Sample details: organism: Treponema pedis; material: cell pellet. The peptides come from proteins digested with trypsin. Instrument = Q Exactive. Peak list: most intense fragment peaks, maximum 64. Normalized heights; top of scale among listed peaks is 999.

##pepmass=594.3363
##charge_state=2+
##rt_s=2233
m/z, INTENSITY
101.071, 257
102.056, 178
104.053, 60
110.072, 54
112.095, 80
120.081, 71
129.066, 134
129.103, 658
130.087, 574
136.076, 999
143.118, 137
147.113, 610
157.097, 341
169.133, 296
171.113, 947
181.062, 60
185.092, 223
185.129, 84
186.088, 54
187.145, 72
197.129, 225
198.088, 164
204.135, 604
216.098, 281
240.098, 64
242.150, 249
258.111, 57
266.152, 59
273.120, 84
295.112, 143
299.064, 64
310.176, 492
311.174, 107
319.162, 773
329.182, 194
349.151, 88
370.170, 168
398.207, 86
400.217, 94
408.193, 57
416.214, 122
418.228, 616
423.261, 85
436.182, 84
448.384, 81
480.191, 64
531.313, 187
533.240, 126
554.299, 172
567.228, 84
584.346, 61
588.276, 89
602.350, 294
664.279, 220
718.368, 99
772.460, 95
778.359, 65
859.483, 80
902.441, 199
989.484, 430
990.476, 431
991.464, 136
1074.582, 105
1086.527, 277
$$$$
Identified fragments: 171.113 is b2, 319.162 is y3, 129.103 is y1-H2O, 418.228 is y4, 147.113 is y1, 204.135 is y2, 130.087 is y1-NH3, 602.350 is y6, 216.098 is int GAS, 101.071 is int GA-CO, 242.150 is b3, 329.182 is b4, 531.313 is y5, 198.088 is int GAS-H2O, 143.118 is a2, 129.066 is int GA, 416.214 is b5, 311.174 is b4-H2O, 1074.582 is y12, 772.460 is y8, 400.217 is y4-H2O, 398.207 is b5-H2O, 185.129 is int IA, 859.483 is y9
Proposed peptides:
* IGASSGIAIVN[+0.9840]GK: confident
Monoisotopic mass: 1186.6558 Da
Error: +1.9 ppm
Share of listed intensity explained: 53%
Protein match: Deoxyribose-phosphate aldolase (deoC, S5ZSM3)
Protein positions: 204-216
Measured neutral mass: 1186.658 Da